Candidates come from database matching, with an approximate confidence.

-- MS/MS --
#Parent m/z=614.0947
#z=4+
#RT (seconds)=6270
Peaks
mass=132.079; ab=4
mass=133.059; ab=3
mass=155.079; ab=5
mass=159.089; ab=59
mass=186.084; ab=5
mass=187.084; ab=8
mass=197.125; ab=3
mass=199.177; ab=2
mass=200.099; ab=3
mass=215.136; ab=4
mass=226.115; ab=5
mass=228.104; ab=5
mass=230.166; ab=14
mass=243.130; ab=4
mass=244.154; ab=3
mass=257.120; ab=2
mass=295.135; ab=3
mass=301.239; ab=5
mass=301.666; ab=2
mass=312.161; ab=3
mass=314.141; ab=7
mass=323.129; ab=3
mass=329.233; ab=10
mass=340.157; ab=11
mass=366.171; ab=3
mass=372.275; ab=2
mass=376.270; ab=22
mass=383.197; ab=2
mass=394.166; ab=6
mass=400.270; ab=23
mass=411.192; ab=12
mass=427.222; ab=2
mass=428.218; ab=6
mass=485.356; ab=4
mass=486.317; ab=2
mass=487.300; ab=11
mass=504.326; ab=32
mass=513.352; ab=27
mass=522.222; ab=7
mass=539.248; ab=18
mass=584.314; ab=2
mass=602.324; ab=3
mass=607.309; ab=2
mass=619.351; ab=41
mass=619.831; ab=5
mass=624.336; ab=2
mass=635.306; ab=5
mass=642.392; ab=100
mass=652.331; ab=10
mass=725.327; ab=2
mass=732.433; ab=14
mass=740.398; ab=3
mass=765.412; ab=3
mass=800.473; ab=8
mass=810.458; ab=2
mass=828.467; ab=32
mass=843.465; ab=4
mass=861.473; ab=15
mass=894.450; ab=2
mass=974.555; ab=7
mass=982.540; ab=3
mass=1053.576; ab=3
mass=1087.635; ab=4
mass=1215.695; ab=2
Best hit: (tmt)-VAIEWPGANAQLLEIDQK(tmt) - 99%
Modified residues: a TMT 6/10/11-plex tag on the N-terminus and a TMT 6/10/11-plex tag on K18
Precursor error: -9.6 ppm
Backbone bonds with an ion: 15 of 17
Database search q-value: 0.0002
From protein: Engulfment and cell motility protein 2 (Elmo2, Q8BHL5)
Taxon: Mus musculus
Neutral mass: 2452.350 Da
Fragment ions: 155.079 (int PG) | 159.089 (Imm-W) | 186.084 (int AN) | 200.099 (int AQ) | 215.136 (int IE-CO) | 226.115 (int PGA) | 230.166 (tag ion) | 243.130 (int IE) | 244.154 (y2-NH3^2+) | 257.120 (int ANA) | 301.239 (a1) | 301.666 (y3-NH3^2+) | 314.141 (int NAQ) | 329.233 (b1) | 340.157 (int PGAN) | 372.275 (a2) | 376.270 (y1) | 400.270 (b2) | 411.192 (int PGANA) | 427.222 (int NAQL) | 485.356 (a3) | 486.317 (y2-H2O) | 487.300 (y2-NH3) | 504.326 (y2) | 513.352 (b3) | 539.248 (int PGANAQ) | 602.324 (y3-NH3) | 619.351 (y3) | 642.392 (b4) | 732.433 (y4) | 800.473 (a5) | 810.458 (b5-H2O) | 828.467 (b5) | 843.465 (y5-H2O) | 861.473 (y5) | 974.555 (y6) | 982.540 (b7) | 1053.576 (b8) | 1087.635 (y7) | 1215.695 (y8)

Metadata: The sample was sourced from Mus musculus. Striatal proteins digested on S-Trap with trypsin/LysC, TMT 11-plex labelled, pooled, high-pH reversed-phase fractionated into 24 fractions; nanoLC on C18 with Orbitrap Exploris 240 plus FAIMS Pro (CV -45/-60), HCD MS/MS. Sample conditions: run type: fraction series; material: striatum; mixed conditions: vehicle + L-dopa and sitagliptin + L-dopa; fraction: fraction 07. Digested with trypsin. The fragmentation method was HCD, and the measurements were made on Orbitrap Exploris 240.